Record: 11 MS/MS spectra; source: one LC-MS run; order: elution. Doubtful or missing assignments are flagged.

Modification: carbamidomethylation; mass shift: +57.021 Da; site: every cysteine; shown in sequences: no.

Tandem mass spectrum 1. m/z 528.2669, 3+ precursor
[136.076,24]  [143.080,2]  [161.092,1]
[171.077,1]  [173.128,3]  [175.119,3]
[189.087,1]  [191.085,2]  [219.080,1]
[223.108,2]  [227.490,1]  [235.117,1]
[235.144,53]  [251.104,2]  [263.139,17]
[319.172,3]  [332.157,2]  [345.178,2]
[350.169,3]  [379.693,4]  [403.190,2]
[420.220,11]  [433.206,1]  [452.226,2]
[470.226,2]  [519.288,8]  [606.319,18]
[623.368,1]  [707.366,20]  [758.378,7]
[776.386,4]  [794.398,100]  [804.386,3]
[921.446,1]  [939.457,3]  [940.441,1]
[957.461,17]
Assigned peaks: -
Match: unidentified

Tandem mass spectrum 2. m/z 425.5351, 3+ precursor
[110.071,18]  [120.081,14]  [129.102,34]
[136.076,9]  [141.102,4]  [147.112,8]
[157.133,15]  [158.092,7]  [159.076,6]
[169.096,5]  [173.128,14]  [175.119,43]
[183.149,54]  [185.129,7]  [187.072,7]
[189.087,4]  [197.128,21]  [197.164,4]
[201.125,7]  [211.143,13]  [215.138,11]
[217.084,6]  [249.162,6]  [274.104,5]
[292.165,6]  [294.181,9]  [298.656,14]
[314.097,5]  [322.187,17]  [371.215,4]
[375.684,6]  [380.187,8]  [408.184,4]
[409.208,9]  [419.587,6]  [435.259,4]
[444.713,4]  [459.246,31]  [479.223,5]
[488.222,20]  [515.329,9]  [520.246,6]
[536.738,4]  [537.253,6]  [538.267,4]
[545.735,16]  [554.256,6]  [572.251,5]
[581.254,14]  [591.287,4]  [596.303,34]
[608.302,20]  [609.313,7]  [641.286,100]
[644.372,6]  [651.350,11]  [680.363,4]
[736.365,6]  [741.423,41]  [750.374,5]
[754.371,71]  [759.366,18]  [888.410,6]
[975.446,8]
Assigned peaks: y(1) +R 175.119 | y(2) +F 322.187 | y(3) +H 459.246 | y(4) +H 596.303 | y(4)^2+ 298.656 | y(5) +Y 759.366 | y(5)^2+ 380.187 | y(6) +E 888.410 | y(6)^2+ 444.713 | y(7) +S 975.446 | y(7)^2+ 488.222 | y(8)^2+ +D 545.735 | y(9)^2+ +A 581.254 | b(2) +IA 185.129 | y(1)-17 158.092 | y(7)-18^2+ 479.223 | y(8)-18^2+ 536.738 | y(9)-18^2+ 572.251 | a(2) 157.133 | internal ADS 274.104 | imm(H) 110.071 | imm(F) 120.081 | imm(Y) 136.076
Match: IADSEYHHFR (0.99)

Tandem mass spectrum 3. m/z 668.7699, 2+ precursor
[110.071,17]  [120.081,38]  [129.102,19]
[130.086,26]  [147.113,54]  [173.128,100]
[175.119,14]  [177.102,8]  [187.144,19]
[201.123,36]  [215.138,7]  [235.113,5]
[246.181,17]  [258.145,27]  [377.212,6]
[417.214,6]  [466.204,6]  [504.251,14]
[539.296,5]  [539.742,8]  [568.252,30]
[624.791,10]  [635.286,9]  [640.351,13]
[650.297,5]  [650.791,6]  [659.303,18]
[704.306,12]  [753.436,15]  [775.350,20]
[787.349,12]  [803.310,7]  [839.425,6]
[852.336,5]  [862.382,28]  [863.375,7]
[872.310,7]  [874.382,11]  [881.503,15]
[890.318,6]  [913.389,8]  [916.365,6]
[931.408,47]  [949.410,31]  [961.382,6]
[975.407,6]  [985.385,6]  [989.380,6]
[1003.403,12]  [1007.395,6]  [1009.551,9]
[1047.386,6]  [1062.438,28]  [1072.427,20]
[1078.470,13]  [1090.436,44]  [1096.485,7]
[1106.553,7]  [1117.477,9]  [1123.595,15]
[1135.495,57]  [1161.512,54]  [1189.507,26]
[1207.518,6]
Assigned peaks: y(1) +R 175.119 | y(5) 417.214 | y(6) +S 504.251 | y(7) +M 635.286 | y(11) 1047.386 | y(8)-98 704.306 | y(9)-98 775.350 | y(10)-98 862.382 | y(11)-98 949.410 | y(12)-98 1096.485 | imm(F) 120.081
Match: AAFSSAS(+79.97)MSGGAGR (0.95)

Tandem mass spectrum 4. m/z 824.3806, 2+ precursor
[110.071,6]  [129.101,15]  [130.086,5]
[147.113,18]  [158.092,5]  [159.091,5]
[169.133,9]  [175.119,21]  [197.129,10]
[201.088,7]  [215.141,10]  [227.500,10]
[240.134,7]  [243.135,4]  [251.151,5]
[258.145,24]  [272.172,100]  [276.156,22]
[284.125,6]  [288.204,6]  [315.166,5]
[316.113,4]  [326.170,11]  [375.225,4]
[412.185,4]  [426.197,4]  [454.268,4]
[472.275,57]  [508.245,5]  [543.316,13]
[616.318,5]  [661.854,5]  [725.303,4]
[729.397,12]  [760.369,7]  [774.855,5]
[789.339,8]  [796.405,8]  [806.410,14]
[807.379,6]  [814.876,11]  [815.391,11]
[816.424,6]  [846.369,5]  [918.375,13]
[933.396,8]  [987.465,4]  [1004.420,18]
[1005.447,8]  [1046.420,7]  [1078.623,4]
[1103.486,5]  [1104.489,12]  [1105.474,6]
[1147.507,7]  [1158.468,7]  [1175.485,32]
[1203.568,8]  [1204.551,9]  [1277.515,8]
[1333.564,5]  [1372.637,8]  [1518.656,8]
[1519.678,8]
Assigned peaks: y(1) +K 147.113 | y(2) +E 276.156 | y(3) +V 375.225 | y(4) +P 472.275 | y(5) +A 543.316 | y(6) +W 729.397 | y(8) +EE 987.465 | y(10) +SE 1203.568 | y(13) +GEE 1518.656 | b(3) +KGE 315.166 | b(7) 789.339 | b(8) +E 918.375 | b(10) +WA 1175.485 | y(1)-18 129.101 | y(1)-17 130.086 | y(2)-18 258.145 | y(4)-18 454.268 | b(4)-18 426.197 | b(10)-17 1158.468 | parent-18^2+ 814.876 | internal GEE 316.113 | internal PVE 326.170 | imm(W) 159.091
Match: KGEESEEEWAPVEK at M+1 (0.99)

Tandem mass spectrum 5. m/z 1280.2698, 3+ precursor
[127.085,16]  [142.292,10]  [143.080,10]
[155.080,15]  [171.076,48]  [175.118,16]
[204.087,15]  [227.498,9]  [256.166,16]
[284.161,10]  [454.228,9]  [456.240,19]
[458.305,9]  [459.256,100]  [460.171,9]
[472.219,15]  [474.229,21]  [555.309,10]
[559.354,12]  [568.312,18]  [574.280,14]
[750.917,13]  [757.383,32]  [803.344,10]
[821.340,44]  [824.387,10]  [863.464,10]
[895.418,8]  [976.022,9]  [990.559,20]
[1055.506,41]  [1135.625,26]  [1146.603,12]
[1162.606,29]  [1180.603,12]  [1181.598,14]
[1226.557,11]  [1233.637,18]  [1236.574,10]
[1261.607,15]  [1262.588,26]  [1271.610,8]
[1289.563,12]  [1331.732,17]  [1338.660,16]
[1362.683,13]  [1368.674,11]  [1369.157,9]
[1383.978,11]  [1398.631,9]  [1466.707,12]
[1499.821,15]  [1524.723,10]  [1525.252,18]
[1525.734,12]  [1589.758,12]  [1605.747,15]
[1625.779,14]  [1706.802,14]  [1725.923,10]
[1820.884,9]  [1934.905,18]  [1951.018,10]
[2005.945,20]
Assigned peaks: y(1) +R 175.118 | y(11) 1135.625 | y(11)^2+ 568.312 | y(13) +PV 1331.732 | y(15) +PA 1499.821 | y(17) +PE 1725.923 | y(17)^2+ 863.464 | y(20) +GPA 1951.018 | y(20)^2+ 976.022 | b(4) 460.171
Match: SDQEEAEGQQAEEDKPDGPAPEPAPVPASHVGGELIR at M+2 (0.35) or SDQEEAEGQ(+0.98)QAEEDKPDGPAPEPAPVPASHVGGELIR at M+1 (0.10) or SDQEEAEGQQ(+0.98)AEEDKPDGPAPEPAPVPASHVGGELIR at M+1 (0.10) or another sequence or form (0.45)

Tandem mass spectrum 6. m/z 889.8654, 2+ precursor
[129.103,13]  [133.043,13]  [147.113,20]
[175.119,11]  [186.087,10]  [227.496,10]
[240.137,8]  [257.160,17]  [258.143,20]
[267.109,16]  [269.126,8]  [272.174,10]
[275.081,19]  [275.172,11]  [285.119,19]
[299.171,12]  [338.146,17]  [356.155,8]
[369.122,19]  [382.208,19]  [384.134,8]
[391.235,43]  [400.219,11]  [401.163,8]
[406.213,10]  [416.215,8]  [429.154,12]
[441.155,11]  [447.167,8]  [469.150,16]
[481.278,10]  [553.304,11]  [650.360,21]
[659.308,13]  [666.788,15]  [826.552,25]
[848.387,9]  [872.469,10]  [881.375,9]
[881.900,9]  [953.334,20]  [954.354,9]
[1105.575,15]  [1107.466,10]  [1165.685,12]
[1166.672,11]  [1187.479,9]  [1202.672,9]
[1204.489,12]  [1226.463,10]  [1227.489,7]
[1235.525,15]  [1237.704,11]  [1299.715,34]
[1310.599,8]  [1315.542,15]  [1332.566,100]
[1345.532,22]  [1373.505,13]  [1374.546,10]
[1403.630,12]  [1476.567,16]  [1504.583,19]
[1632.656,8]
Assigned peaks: y(1) +K 147.113 | y(2) +Q 275.172 | y(3) +M 406.213 | y(9) 1107.466 | y(11) +GA 1235.525 | y(12) +P 1332.566 | y(12)^2+ 666.788 | y(13) +A 1403.630 | b(3) +GGC 275.081 | b(5) +TA 447.167 | b(11) 953.334 | b(13) +IC 1226.463 | b(14) +F 1373.505 | b(15) +M 1504.583 | y(1)-18 129.103 | y(2)-18 257.160 | y(2)-17 258.143 | y(12)-17 1315.542 | b(5)-18 429.154 | a(14) 1345.532 | a(15) 1476.567 | internal GAG 186.087 | imm(C(cam)) 133.043
Match: GGCTAPGAGSDICFMQK + a sodium ion in place of a proton (+21.982 Da) (site open) (0.90)

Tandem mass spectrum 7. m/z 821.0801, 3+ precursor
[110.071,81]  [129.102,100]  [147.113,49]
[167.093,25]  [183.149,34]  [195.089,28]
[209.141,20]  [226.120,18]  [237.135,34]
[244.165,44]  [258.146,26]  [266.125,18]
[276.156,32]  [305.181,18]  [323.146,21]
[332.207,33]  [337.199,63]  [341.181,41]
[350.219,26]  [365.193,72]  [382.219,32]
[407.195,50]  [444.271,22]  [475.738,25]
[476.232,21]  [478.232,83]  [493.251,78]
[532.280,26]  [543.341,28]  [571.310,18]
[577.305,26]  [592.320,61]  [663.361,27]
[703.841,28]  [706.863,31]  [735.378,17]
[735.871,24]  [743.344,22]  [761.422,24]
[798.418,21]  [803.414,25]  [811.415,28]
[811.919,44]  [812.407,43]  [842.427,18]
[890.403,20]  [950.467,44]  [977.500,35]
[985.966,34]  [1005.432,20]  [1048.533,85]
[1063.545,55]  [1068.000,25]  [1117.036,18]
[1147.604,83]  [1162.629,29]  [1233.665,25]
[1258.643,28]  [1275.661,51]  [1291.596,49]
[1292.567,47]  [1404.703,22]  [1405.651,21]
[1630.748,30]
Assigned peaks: y(1) +K 147.113 | y(2) +P 244.165 | y(6) 890.403 | y(7) +D 1005.432 | y(10) +GMV 1292.567 | y(11) +L 1405.651 | y(13) +PQ 1630.748 | y(16)^2+ +PDK 985.966 | y(18)^2+ +VY 1117.036 | y(1)-18 129.102 | b(16)-17^2+ 950.467 | imm(H) 110.071
Match: KVVYPDKPQLGMVDCWYHPK at M+1 (0.90)

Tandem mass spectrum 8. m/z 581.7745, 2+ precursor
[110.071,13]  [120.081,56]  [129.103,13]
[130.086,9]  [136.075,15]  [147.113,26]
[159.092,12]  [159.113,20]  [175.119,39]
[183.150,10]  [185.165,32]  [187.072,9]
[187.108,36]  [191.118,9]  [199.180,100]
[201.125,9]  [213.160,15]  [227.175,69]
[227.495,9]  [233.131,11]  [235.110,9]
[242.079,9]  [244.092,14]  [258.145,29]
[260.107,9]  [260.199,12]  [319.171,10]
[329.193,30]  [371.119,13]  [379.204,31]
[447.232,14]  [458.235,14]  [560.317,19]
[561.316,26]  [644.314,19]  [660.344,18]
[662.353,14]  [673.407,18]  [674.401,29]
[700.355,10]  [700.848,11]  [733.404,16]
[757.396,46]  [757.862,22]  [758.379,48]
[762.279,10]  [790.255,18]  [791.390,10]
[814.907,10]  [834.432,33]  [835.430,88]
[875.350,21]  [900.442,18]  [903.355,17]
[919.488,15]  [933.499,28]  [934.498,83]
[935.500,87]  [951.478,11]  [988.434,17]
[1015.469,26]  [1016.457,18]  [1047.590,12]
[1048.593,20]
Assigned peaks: y(1) +K 147.113 | y(2) +L 260.199 | y(7) 900.442 | y(8) +D 1015.469 | b(6) 790.255 | b(7) +I 903.355 | y(1)-18 129.103 | y(1)-17 130.086 | a(2) 235.110 | a(7) 875.350 | imm(F) 120.081
Match: FDDENFILK, carrying a sodium ion in place of a proton (+21.982 Da) at an undetermined site (0.40) or another sequence or form (0.60)

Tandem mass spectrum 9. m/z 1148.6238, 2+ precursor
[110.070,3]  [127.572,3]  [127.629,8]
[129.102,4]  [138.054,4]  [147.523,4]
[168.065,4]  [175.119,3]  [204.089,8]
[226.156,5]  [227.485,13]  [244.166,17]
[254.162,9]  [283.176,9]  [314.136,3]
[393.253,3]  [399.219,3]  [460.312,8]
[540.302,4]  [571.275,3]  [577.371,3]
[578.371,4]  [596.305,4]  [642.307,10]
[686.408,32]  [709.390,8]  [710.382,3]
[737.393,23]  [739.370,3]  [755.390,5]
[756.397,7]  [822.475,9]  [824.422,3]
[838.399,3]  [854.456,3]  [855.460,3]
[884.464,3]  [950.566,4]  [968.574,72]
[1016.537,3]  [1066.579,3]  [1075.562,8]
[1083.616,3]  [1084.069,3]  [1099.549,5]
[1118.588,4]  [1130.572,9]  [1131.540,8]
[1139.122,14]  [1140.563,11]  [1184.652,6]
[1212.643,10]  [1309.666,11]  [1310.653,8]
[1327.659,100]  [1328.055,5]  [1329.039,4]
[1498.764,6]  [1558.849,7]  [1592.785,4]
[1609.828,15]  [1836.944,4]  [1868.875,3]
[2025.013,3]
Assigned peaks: y(4) 460.312 | y(6) +PE 686.408 | y(9) +PGK 968.574 | y(10) +D 1083.616 | y(14) 1558.849 | b(2) +RP 254.162 | b(7) 737.393 | b(8) +F 884.464 | b(10) +SQ 1099.549 | b(11) +I 1212.643 | b(12) +D 1327.659 | b(15) +PGK 1609.828 | y(1)-18 129.102 | y(9)-18 950.566 | y(10)-17 1066.579 | b(12)-18 1309.666 | b(12)-17 1310.653 | b(15)-17 1592.785 | parent-18^2+ 1139.122 | internal KP 226.156 | internal PGK 283.176 | internal PES 314.136 | internal PESIL 540.302 | internal PGKPES 596.305
Match: RPSAPIDFSQIDPGKPESILK at M+1 (0.90)

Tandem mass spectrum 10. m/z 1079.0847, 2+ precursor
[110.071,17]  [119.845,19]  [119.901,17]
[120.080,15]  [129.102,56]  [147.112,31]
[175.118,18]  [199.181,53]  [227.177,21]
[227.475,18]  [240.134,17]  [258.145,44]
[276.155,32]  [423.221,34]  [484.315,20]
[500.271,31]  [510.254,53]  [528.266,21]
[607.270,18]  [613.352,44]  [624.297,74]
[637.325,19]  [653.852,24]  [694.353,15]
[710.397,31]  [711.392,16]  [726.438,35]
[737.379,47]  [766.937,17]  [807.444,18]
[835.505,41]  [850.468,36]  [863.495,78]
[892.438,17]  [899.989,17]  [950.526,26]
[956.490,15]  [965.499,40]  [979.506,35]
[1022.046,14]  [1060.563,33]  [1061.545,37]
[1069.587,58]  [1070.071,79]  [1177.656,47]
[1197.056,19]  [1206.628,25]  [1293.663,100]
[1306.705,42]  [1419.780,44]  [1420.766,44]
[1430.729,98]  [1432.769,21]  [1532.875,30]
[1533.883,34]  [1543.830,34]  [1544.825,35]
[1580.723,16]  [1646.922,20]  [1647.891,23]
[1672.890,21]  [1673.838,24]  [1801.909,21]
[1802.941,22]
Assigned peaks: y(1) +K 147.112 | y(2) +E 276.155 | y(3) +F 423.221 | y(4) +S 510.254 | y(5) +N 624.297 | y(6) +L 737.379 | y(7) +L 850.468 | y(8) +E 979.506 | y(10) +QV 1206.628 | y(11) +S 1293.663 | y(12) +H 1430.729 | y(13) +L 1543.830 | y(15) +EE 1801.909 | y(16)^2+ +K 965.499 | y(17)^2+ +I 1022.046 | b(2) +LI 227.177 | b(4) +KE 484.315 | b(5) +E 613.352 | b(6) +L 726.438 | b(7) +H 863.495 | b(8) +S 950.526 | b(10) +QV 1177.656 | b(11) +E 1306.705 | b(11)^2+ 653.852 | b(12) +L 1419.780 | b(12)^2+ 710.397 | b(13) +L 1532.875 | b(13)^2+ 766.937 | b(14) +N 1646.922 | y(1)-18 129.102 | y(2)-18 258.145 | y(5)-17 607.270 | y(15)-18^2+ 892.438 | y(16)-18^2+ 956.490 | b(9)-18 1060.563 | b(9)-17 1061.545 | a(2) 199.181 | a(7) 835.505 | parent-18^2+ 1069.587 | parent-17^2+ 1070.071 | internal IKEE 500.271 | imm(H) 110.071 | imm(F) 120.080 | b(13) isotope 1533.883 | y(13) isotope 1544.825
Match: LIKEELHSQVELLNSFEK at M+1 (0.99)

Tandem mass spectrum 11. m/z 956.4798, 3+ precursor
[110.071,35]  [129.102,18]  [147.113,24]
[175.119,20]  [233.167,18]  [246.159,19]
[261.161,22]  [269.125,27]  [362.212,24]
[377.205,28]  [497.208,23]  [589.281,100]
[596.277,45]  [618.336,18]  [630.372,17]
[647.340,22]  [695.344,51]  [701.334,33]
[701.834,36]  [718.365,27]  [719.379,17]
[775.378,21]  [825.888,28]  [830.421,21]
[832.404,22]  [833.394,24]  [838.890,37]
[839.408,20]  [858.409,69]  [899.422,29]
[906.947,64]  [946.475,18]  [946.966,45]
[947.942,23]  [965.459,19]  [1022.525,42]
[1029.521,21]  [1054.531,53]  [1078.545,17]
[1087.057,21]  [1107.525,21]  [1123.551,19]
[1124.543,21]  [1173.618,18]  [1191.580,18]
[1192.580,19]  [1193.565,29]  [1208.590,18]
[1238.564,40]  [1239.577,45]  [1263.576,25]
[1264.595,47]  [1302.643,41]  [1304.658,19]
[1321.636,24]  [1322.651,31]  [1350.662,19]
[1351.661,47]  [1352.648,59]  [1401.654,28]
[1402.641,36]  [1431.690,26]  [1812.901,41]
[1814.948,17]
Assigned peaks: y(1) +K 147.113 | y(5) 630.372 | y(9) 1173.618 | y(10) +E 1302.643 | y(11) +E 1431.690 | y(15) 1812.901 | y(15)^2+ 906.947 | b(5) 497.208 | b(6) +V 596.277 | b(7) +V 695.344 | b(8) +Y 858.409 | b(10) +PV 1054.531 | b(12) +PG 1208.590 | b(13) +N 1322.651 | b(14)^2+ +L 718.365 | y(1)-18 129.102 | b(12)-17 1191.580 | b(16)-17^2+ 838.890 | b(24)-18^2+ 1351.661 | internal PGN 269.125 | imm(H) 110.071 | b(12)-17 isotope 1192.580
Match: NSASHVVYPVPGNLEEEEWVRPVMK at M+1 (0.99)

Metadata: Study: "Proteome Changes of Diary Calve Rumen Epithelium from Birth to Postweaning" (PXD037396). Sample species: Bos taurus. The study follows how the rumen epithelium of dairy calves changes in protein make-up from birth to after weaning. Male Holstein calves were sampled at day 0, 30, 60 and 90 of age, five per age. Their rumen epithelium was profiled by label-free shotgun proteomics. Peptides were produced with trypsin as the protease. Fragmentation by HCD; spectra measured on Q Exactive HF.